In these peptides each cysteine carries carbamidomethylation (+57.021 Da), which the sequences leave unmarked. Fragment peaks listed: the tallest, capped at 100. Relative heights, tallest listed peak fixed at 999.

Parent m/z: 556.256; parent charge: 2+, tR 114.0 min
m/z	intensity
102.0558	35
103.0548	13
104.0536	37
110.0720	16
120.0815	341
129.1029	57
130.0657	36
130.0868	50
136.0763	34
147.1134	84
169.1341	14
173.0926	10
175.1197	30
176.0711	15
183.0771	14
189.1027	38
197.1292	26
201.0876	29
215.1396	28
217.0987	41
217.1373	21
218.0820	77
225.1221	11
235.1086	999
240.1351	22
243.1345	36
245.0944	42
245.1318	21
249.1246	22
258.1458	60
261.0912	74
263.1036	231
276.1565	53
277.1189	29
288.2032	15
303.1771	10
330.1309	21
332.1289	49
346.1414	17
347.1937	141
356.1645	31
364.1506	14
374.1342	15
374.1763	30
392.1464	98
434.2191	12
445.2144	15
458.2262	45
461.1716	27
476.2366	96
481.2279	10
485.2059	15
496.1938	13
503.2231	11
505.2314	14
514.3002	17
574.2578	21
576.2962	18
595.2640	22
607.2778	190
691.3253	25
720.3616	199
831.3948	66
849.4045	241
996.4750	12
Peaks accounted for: 235.1086 a2 | 120.0815 imm. F | 849.4045 y7 | 263.1036 b2 | 720.3616 y6 | 607.2778 y5 | 347.1937 y3 | 392.1464 b3 | 476.2366 y4 | 147.1134 y1 | 261.0912 internal ME | 831.3948 y7-H2O | 258.1458 y2-H2O | 129.1029 y1-H2O | 276.1565 y2 | 130.0868 y1-NH3 | 332.1289 internal MEA | 458.2262 y4-H2O | 245.0944 b2-H2O | 104.0536 imm. M | 243.1345 internal EL | 102.0558 imm. E | 356.1645 internal ELM-H2O | 374.1763 internal ELM | 277.1189 internal FE | 201.0876 internal EA | 215.1396 internal EL-CO | 461.1716 internal MEAE | 249.1246 internal FE-CO | 245.1318 internal LM | 330.1309 internal EAE | 217.1373 internal LM-CO | 374.1342 b3-H2O | 445.2144 internal LMEA | 183.0771 internal EA-H2O | 364.1506 a3 | 505.2314 b4 | 996.4750 y8 | 225.1221 internal EL-H2O | 173.0926 internal EA-CO
Top hit: N[Deamidated]FELMEAEK 99%
Modifications: deamidation on N1
Molecular formula: C48H74N10O18S
Explained intensity: 86%
Backbone bonds with an ion: 8 of 8
Taxon: Homo sapiens
Observed mass: 1110.497 Da
Order taken from the database: none

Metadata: The biological material was derived from Homo sapiens. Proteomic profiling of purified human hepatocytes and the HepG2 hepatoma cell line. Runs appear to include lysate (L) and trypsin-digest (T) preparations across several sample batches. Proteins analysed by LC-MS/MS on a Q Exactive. Recorded for this sample: method: Q Exactive, LC-MS/MS. Digestion enzyme: trypsin. The experiment used HCD for fragmentation.